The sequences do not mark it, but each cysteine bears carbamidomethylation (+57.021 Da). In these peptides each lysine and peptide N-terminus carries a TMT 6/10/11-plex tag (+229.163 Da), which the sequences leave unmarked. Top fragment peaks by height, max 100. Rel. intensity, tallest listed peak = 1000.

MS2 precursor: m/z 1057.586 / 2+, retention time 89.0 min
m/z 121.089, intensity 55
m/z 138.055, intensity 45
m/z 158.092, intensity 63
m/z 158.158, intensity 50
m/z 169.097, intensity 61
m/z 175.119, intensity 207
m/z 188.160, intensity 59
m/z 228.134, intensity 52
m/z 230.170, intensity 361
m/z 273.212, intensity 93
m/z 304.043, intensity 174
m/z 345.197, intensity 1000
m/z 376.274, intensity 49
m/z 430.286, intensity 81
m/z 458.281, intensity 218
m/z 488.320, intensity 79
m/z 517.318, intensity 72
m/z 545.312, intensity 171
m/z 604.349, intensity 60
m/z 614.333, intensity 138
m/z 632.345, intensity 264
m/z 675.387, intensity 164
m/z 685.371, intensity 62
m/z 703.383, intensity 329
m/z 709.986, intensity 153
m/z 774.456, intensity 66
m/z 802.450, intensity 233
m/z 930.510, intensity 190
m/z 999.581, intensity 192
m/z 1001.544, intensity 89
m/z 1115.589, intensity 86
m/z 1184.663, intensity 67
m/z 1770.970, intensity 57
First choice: DISSAVQANPALTELSLR
Probability: 0.99
PTMs: only the fixed ones
Theoretical neutral mass: 2113.1582 Da
Share of listed intensity explained: 85%
Bond coverage: 11 of 17
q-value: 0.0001
From protein: Ribonuclease inhibitor (Rnh1, Q91VI7)
Protein's organism: Mus musculus
Precursor neutral mass: 2113.157 Da
Explained peaks:
345.20  b1
230.17  whole tag
703.38  b5
632.35  b4
802.45  b6
458.28  b2
175.12  y1
999.58  y9
930.51  b7
545.31  b3
675.39  a5
614.33  b4-H2O
1001.54  b8
1115.59  b9
430.29  a2
488.32  y4
517.32  a3
1184.66  y11
774.46  a6
158.09  y1-NH3
685.37  b5-H2O
169.10  int. PA
604.35  a4
228.13  int. VQ

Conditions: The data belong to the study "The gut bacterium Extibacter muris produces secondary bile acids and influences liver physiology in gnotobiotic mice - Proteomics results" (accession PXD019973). Organism: Mus musculus. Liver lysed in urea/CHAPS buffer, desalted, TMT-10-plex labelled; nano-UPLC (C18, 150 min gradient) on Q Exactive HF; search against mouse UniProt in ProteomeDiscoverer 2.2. Sample conditions: material: liver. Proteins were proteolysed with trypsin. MS used: Q Exactive HF.